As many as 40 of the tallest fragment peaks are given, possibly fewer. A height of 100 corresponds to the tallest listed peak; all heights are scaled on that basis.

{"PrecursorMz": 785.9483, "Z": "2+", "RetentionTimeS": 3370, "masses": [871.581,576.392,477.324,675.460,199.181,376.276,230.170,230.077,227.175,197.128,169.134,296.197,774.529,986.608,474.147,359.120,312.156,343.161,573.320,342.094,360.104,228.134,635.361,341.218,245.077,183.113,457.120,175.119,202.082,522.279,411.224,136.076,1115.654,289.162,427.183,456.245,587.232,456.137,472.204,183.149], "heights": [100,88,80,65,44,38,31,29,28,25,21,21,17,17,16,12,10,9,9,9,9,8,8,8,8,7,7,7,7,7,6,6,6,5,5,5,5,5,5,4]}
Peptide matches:
1) LLNDEDPVVVTK[TMT6plex] (0.99)
Elemental formula: C67[13C]4H120N15[15N]O23
Calculated mass: 1569.8817 Da
Bonds covered: 10 of 11
From protein: Junction plakoglobin (JUP, P14923)
Residues: 150-161
Assigned peaks:
ion	m/z
int. PV-28	169.134
int. PV	197.128
a2	199.181
int. ND-28	202.082
b2	227.175
int. LN	228.134
int. ND	230.077
whole tag	230.170
int. DE	245.077
int. PVV	296.197
int. DPV	312.156
b3	341.218
int. DED-18	342.094
int. LND	343.161
int. NDE	359.120
int. DED	360.104
y1	376.276
int. DPVV	411.224
b4	456.245
int. LNDE	472.204
int. NDED	474.147
y2	477.324
y3	576.392
y4	675.460
y5	774.529
y6	871.581
y7	986.608
y8	1115.654

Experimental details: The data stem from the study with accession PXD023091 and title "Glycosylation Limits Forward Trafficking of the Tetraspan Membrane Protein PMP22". Source species: Homo sapiens. The study asks how N-glycosylation and ER quality control factors limit plasma membrane trafficking of PMP22 and its Charcot-Marie-Tooth disease variants. Myc-tagged wild type, glycosylation-deficient N41Q and unstable L16P PMP22 were expressed in HEK293 cells and co-immunoprecipitated with anti-myc beads; interacting proteins were quantified by TMT 6-plex against mock (untagged) controls. Conditions of this sample: strain: HEK293; material: cell lysate; treatment: anti-myc co-immunoprecipitation (PMP22 bait); extract: anti-myc immunoprecipitate; method: TMT 6-plex, MudPIT LC-MS/MS. The proteins underwent trypsin digestion. The fragments were produced by HCD.